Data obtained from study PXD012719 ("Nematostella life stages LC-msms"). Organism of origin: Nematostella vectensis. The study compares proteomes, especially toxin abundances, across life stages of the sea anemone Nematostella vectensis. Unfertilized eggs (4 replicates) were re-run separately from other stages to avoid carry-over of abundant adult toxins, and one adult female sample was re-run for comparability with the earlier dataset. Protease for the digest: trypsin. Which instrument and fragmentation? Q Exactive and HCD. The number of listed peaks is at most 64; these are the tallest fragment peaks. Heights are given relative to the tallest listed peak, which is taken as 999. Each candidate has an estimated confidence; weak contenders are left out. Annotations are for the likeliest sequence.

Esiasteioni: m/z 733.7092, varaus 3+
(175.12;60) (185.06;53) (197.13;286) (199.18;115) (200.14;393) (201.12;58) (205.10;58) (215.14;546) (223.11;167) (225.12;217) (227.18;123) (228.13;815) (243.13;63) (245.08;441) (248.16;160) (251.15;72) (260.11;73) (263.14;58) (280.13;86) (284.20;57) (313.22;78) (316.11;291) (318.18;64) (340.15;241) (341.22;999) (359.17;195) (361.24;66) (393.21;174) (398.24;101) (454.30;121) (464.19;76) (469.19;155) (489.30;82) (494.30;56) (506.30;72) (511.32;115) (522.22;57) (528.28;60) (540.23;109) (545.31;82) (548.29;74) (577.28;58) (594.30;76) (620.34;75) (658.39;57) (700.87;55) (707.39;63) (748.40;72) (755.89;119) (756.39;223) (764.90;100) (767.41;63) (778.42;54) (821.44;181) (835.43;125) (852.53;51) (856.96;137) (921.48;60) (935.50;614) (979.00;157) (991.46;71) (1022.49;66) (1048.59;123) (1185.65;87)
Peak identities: 248.16 (y2); 361.24 (y3); 489.30 (y5); 620.34 (y6); 767.41 (y7); 935.50 (y9); 1048.59 (y10); 1185.65 (y11); 700.87 (y13++); 764.90 (y14++); 821.44 (y15++); 856.96 (y16++); 921.48 (y17++); 979.00 (y18++); 243.13 (b2); 755.89 (y14-H2O++); 756.39 (y14-NH3++); 225.12 (b2-H2O); 340.15 (b3-H2O); 469.19 (b4-H2O); 540.23 (b5-H2O); 215.14 (a2); 260.11 (MGA internal); 316.11 (DEA internal)
Rank 1: ELDEAIQNTHLPAFMGALTK
Assignment confidence: 0.99
Molecular formula: C97H155N25O31S; Error: +0.7 ppm; Explained intensity: 41%; Backbone bonds with an ion: 14 of 19; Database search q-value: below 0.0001; Protein: Glutathione transferase (NEMVEDRAFT_v1g162659, A7RTW9); Protein's organism: Nematostella vectensis; Order not fixed by the main ion series: E1-L2, N8-T9, P12-A13, G16-A17, T19-K20